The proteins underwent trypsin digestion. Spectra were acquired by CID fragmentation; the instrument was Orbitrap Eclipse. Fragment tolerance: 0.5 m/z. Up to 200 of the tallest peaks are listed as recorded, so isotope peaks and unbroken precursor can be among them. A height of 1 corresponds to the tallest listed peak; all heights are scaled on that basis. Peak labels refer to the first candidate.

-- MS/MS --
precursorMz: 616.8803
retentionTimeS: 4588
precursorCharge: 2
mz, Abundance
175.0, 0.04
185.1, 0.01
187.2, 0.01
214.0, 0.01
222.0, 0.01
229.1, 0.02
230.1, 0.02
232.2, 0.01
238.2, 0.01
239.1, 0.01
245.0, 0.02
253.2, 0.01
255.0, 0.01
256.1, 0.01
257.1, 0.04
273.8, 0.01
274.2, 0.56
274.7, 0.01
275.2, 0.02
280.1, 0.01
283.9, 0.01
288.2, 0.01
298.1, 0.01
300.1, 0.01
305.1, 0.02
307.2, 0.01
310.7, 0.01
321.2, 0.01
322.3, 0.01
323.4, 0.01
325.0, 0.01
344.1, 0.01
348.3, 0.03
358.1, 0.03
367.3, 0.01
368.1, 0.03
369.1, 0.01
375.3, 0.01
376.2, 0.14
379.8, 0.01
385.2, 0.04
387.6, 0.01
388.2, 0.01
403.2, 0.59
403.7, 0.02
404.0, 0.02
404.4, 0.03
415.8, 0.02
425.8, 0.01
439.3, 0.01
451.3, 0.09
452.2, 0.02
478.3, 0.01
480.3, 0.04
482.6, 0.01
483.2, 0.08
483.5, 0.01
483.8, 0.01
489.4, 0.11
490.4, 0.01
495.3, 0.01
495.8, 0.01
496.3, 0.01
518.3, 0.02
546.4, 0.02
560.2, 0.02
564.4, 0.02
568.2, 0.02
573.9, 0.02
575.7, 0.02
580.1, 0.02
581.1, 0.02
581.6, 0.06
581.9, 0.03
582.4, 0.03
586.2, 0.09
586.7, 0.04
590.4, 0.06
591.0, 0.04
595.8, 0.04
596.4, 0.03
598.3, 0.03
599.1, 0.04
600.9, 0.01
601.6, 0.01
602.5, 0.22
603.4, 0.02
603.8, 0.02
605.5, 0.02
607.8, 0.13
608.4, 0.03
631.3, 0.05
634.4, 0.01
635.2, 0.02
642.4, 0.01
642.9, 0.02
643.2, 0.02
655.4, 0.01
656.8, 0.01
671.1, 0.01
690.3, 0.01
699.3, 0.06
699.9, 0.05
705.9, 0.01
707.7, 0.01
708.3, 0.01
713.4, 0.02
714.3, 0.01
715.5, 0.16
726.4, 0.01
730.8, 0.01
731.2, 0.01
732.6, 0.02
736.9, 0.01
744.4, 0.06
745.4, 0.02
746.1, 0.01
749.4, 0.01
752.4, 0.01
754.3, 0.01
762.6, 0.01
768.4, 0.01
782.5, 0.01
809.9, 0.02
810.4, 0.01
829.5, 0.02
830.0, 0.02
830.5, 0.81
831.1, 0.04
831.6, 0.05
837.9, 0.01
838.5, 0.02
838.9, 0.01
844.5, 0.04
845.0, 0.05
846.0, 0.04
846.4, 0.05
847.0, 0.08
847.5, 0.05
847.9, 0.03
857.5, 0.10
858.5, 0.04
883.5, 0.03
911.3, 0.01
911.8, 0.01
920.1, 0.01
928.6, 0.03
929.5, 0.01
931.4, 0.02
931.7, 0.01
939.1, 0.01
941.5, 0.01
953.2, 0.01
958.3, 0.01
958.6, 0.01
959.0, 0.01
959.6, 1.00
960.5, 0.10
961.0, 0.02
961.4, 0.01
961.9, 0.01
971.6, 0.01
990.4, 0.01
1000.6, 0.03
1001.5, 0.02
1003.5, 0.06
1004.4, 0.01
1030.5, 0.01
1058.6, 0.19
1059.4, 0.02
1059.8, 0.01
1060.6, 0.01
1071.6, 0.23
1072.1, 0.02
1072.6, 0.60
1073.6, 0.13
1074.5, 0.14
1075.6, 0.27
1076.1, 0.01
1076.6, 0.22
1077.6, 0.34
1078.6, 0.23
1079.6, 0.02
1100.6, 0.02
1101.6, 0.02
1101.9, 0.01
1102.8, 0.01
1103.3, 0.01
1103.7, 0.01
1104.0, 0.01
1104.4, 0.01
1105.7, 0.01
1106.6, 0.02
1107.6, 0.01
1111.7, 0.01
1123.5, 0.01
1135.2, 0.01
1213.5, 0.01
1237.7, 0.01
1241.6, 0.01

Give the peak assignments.
175.0  y1+ +R
274.2  y2+ +V
403.2  y3+ +E
518.3  y4+ +D
631.3  y5+ +L
744.4  y6+ +I
857.5  y7+ +L
376.2  b1+ +[TMTpro]-A
489.4  b2+ +L
602.5  b3+ +I
715.5  b4+ +L
830.5  b5+ +D
959.6  b6+ +E
1058.6  b7+ +V
257.1  y2-NH3+
385.2  y3-H2O+
348.3  a1+
607.8  parent-H2O++
490.4  b2+ isotope
603.4  b3+ isotope
745.4  y6+ isotope
858.5  y7+ isotope
960.5  b6+ isotope
1059.4  b7+ isotope

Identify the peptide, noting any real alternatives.
[TMTpro]-ALILDEVR
Posterior probability: 0.99

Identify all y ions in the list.
y1, y2, y3, y4, y5, y6 and y7.